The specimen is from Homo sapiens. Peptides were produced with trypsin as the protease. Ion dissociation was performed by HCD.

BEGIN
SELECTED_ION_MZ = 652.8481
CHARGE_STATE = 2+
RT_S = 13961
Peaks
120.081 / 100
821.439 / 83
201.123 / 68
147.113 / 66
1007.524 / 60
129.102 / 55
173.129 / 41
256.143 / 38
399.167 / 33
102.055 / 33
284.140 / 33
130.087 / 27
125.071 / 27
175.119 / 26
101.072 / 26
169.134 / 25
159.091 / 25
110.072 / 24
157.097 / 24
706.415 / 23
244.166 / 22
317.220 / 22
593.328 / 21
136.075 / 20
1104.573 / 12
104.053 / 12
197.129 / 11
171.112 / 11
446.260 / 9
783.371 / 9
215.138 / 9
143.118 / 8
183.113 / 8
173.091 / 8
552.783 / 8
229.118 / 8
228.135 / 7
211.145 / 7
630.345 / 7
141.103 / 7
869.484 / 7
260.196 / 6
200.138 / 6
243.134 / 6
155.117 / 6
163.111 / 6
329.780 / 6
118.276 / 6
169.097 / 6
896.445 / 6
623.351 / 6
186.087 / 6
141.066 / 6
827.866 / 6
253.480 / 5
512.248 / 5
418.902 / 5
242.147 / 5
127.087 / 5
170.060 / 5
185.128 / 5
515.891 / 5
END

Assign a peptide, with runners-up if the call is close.
ISPWDLFEGLK (99%)

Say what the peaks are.
147.113 = y1, 260.196 = y2, 317.220 = y3, 446.260 = y4, 593.328 = y5, 706.415 = y6, 821.439 = y7, 1007.524 = y8, 1104.573 = y9, 552.783 = y9^2, 201.123 = b2, 129.102 = y1-18, 130.087 = y1-17, 183.113 = b2-18, 173.129 = a2, 143.118 = int GL-28, 171.112 = int GL, 229.118 = int DL, 256.143 = int PW-28, 284.140 = int PW, 399.167 = int PWD, 512.248 = int PWDL, 102.055 = immonium E, 120.081 = immonium F, 159.091 = immonium W

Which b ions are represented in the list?
b2.

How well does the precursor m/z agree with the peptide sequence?
The error is +0.3 ppm, given a calculated m/z of 652.8479.

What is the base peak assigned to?
The peak at m/z 120.081 is assigned to immonium F, which represents the immonium ion of phenylalanine.